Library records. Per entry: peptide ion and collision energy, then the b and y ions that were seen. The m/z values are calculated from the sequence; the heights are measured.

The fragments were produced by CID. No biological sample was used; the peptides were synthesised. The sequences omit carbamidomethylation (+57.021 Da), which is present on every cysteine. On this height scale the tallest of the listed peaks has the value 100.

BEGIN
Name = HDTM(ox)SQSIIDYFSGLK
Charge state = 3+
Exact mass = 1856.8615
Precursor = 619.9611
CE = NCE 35
mass|RA (%)|annotation
942.493|100|y8
829.409|86|y7
856.385|84|b15++
515.237|62|b9++
458.695|52|b8++
471.750|37|y8++
916.383|35|b8
415.208|27|y7++
551.319|27|y5
714.382|26|y6
803.299|20|b7
727.816|19|b12++
771.332|19|b13++
402.153|17|b7++
571.808|16|y10++
572.751|15|b10++
716.267|15|b6
404.250|14|y4
528.292|13|y9++
588.208|13|b5
317.218|12|y3
654.282|12|b11++
1142.609|11|y10
358.637|9|b6++
501.176|9|b4
1055.577|8|y9
799.843|5|b14++
276.163|4|y5++
357.695|4|y6++
260.197|3|y2
294.608|3|b5++
1029.467|3|b9
253.093|2|b2
752.871|2|y13++
1144.494|2|b10
354.141|1|b3
635.838|1|y11++
END

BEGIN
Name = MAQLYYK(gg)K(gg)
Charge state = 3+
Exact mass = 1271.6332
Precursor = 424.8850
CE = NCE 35
mass|RA (%)|annotation
503.294|100|y2
415.214|94|y4++
261.156|85|y1
607.291|78|b5
666.357|68|y3
571.304|67|y7++
444.228|66|b4
333.682|56|y3++
506.750|32|b7++
331.143|28|b3
535.785|24|y6++
252.150|15|y2++
770.354|10|b6
203.085|9|b2
471.756|9|y5++
829.420|5|y4
942.504|2|y5
END

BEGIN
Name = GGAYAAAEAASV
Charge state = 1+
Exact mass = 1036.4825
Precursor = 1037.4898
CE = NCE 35
mass|RA (%)|annotation
833.379|100|b10
920.411|93|b11
762.342|39|b9
691.305|17|b8
562.262|5|b7
491.225|3|b6
689.346|3|y8
618.309|2|y7
923.447|2|y10
980.468|1|y11
END